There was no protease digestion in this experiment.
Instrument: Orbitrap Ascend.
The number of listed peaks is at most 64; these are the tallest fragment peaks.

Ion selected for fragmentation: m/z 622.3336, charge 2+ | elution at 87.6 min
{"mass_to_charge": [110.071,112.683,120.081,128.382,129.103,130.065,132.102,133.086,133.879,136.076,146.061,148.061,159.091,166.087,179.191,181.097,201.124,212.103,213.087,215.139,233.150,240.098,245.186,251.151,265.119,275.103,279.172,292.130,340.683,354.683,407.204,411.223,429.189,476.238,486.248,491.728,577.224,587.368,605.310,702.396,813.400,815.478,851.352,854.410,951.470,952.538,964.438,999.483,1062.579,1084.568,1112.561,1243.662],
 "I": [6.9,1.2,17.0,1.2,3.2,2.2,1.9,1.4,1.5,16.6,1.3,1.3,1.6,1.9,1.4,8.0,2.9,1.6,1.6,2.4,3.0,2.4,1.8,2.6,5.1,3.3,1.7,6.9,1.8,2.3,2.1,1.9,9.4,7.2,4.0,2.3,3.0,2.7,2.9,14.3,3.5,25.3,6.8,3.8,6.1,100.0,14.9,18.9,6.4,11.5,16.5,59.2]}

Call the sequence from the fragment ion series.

With a charge of 2+, the precursor at m/z 622.3336 amounts to 1242.653 Da as a neutral molecule.

Start at 19.018 (water plus a proton) and follow the y series from the C-terminus:
y1 132.102: +113.084 = L/I
y2 245.186: +113.084 = L/I
y4 587.368: +342.182 = a gap (could be R + W, in either order)
y5 702.396: +115.028 = D
y6 815.478: +113.082 = L/I
y7 952.538: +137.060 = H
Remaining mass between the last y ion and MH+: 291.12 = a gap (could be Q + Y, in either order)

b series, N-terminal residue first, counted from a proton (1.007):
b2 292.130: +291.123 = a gap (could be Q + Y, in either order)
b3 429.189: +137.059 = H
b? 813.400: +384.211 = residues not identified by this step
b? 999.483: +186.083 = W
b? 1112.561: +113.078 = L/I
From the end of the b ladder to the whole peptide (MH+, less water): 113.09 = L/I

From b 813.400, y 587.368 and the neutral mass: 156.10 = R

Putting the steps together: <gap 291.123>HLDRWLL. This is not a full sequence. Read L as L or I.

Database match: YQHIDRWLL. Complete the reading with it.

- YQ: calculated 291.122, observed 291.123
Whole peptide: calculated 1242.651 Da, measured 1242.653.

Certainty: very high
Annotation: 110.071 imm. H, 132.102 y1, 136.076 imm. Y, 159.091 imm. W, 245.186 y2, 251.151 internal HI, 275.103 b2-NH3, 292.130 b2, 407.204 b6(2+), 429.189 b3, 491.728 b7-NH3(2+), 587.368 y4, 702.396 y5, 813.400 b6, 815.478 y6, 952.538 y7, 999.483 b7, 1062.579 y8-H2O, 1084.568 a8, 1112.561 b8, 1243.662 precursor